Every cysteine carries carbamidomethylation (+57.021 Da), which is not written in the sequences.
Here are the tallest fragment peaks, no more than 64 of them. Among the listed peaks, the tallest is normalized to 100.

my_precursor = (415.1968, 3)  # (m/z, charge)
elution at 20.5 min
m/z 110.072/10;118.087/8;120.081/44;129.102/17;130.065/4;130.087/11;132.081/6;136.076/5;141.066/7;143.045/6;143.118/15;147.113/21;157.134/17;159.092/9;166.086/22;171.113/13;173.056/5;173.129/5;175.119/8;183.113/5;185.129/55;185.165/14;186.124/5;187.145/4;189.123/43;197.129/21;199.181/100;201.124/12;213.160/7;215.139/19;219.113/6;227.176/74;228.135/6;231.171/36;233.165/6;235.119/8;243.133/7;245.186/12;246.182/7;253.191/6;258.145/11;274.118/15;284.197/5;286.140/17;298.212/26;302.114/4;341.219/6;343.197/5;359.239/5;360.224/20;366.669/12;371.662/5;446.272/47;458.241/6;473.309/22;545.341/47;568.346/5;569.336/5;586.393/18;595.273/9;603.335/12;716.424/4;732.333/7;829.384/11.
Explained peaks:
147.113 y1
595.273 y5
732.333 y6
366.669 y6(2+)
829.384 y7
129.102 y1-H2O
130.087 y1-NH3
201.124 a2
110.072 imm(H)
120.081 imm(F)
159.092 imm(W)
Peptide matches:
- IDWPHGEFDK: 90%
Precursor mass error: +1.3 ppm
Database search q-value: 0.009
Taxon: Saccharomyces cerevisiae
Precursor neutral mass: 1242.569 Da
Residues the ladder does not order: I1-W3, G6-D9

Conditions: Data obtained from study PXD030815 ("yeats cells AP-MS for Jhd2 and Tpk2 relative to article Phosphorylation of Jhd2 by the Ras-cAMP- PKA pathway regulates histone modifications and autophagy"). Species sampled: Saccharomyces cerevisiae. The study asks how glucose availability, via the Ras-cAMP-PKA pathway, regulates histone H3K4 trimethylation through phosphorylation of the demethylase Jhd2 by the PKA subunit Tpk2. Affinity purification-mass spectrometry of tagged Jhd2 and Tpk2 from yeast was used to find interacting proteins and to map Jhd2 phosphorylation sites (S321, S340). Conditions of this sample: material: affinity-purified protein complexes from cell lysate; medium: YPD rich medium; time: grown to OD600 1.0; extract: anti-FLAG or IgG bead affinity purification, on-bead trypsin digest. The peptides come from proteins digested with trypsin. Tandem mass spectra were obtained on Q Exactive HF by means of HCD fragmentation.